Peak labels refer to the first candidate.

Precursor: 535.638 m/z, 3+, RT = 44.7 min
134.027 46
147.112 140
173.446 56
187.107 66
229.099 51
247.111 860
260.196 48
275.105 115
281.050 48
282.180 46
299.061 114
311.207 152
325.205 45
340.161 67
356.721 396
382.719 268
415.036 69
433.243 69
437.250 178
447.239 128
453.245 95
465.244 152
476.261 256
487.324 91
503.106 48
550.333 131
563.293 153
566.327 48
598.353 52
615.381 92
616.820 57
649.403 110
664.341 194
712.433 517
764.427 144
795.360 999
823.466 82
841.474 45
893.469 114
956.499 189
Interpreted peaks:
* 147.11 = y1 +K
* 260.20 = y2 +I
* 487.32 = y4 +NL
* 615.38 = y5 +Q
* 712.43 = y6 +P
* 356.72 = y6^2+
* 841.47 = y7 +E
* 956.50 = y8 +D
* 437.25 = b3 +LK[+58.0055]H
* 550.33 = b4 +L
* 649.40 = b5 +V
* 325.21 = b5^2+
* 764.43 = b6 +D
* 382.72 = b6^2+
* 893.47 = b7 +E
* 447.24 = b7^2+
* 616.82 = b10^2+ +PQN
* 598.35 = y5-17
* 823.47 = y7-18
* 282.18 = b2-18
* 340.16 = internal-PQN
* 453.25 = internal-PQNL
* 465.24 = internal-HLVD
* 566.33 = internal-PQNLI
Possible identities:
- LK[+58.0055]HLVDEPQNLIK (likely)
Neutral mass: 1603.892 Da

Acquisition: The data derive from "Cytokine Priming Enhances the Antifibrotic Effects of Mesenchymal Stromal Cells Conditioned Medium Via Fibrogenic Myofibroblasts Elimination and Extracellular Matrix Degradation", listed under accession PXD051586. Sample from Homo sapiens. Conditioned medium concentrated on 3 kDa filters, protein quantified by Bradford, trypsin digestion; label-free LC-MS/MS on Ultimate 3000 HPLC with Orbitrap Fusion; Mascot search against human SwissProt. Experimental condition: strain: adipose-derived mesenchymal stromal cells; material: conditioned medium; treatment: none (resting); extract: proteins retained on 3 kDa filter. The protease used was trypsin. Instrument for these spectra: Orbitrap Fusion.